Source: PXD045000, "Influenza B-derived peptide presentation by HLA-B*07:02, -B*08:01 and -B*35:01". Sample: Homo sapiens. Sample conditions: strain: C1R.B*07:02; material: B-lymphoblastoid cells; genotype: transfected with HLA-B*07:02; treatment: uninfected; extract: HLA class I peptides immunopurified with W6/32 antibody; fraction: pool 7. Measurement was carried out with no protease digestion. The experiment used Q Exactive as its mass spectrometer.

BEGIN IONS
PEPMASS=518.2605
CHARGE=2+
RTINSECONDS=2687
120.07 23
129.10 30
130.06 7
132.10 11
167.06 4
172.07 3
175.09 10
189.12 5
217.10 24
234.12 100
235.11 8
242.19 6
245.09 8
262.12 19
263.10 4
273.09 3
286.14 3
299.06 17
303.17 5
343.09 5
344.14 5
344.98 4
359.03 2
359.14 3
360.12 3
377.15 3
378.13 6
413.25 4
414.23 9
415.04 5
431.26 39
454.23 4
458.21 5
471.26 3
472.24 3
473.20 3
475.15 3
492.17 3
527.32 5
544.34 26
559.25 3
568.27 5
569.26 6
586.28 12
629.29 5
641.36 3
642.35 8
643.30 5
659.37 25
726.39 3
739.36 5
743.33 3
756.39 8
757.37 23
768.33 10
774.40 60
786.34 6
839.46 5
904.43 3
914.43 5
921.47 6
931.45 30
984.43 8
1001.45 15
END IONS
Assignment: NFDDIKNGL, probability 0.99
PTMs: none
Chemical formula: C45H70N12O16
Theoretical neutral mass: 1034.5033 Da
Bond coverage: 8 of 8
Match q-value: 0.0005
Protein: Phosphatidylinositol 3-kinase catalytic subunit type 3 (PIK3C3, Q8NEB9)
Residues: 407-415
Protein's organism: Homo sapiens
Order taken from the database: none
Peak annotations:
ion	m/z
y1	132.10
y2	189.12
y3	303.17
y4	431.26
y5	544.34
y6	659.37
y7	774.40
y8	921.47
b2	262.12
b3	377.15
b4	492.17
y3-NH3	286.14
y4-H2O	413.25
y4-NH3	414.23
y5-NH3	527.32
y6-H2O	641.36
y6-NH3	642.35
y7-H2O	756.39
y7-NH3	757.37
y8-NH3	904.43
b2-NH3	245.09
b3-H2O	359.14
b3-NH3	360.12
b4-NH3	475.15
a2	234.12
internal NG	172.07
internal FD-CO	235.11
internal IK	242.19
internal FD	263.10
internal DDI	344.14
internal FDD	378.13
internal DDIK	472.24